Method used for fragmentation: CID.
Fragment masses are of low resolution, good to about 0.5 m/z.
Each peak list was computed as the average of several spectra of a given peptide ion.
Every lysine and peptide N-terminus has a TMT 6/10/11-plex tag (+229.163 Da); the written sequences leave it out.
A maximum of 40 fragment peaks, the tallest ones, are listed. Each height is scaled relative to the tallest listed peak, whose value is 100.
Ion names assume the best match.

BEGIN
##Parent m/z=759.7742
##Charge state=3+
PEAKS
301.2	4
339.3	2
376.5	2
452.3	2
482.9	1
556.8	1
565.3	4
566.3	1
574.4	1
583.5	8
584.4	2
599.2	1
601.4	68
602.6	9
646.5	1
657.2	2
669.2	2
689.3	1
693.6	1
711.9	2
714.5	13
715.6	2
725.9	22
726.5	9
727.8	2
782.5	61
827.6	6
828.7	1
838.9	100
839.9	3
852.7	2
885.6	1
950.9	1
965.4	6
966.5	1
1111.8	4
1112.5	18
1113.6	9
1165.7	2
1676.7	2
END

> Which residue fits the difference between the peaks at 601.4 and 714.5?
They sit 113.1 apart, and that matches leucine or isoleucine (L/I) (residue mass 113.1).

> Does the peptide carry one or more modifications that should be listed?
None.

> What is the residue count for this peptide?
Residues: 16.

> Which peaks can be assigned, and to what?
601.4 (y3 +PQK); 714.5 (y4 +L); 827.6 (y5 +L); 1165.7 (y8 +PQI); 657.2 (y9²⁺ +F); 301.2 (b1 +A); 689.3 (b5); 965.4 (b7 +YL); 1112.5 (b8 +F); 669.2 (b10²⁺ +PQ); 725.9 (b11²⁺ +I); 782.5 (b12²⁺ +L); 838.9 (b13²⁺ +L); 602.6 (y3 isotope); 715.6 (y4 isotope); 828.7 (y5 isotope); 966.5 (b7 isotope); 1113.6 (b8 isotope)

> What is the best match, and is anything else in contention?
AEGAMYLFPQILLPQK [almost certain]

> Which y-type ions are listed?
y3, y4, y5, y8 and y9.

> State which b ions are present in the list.
b1, b5, b7, b8, b10, b11, b12 and b13.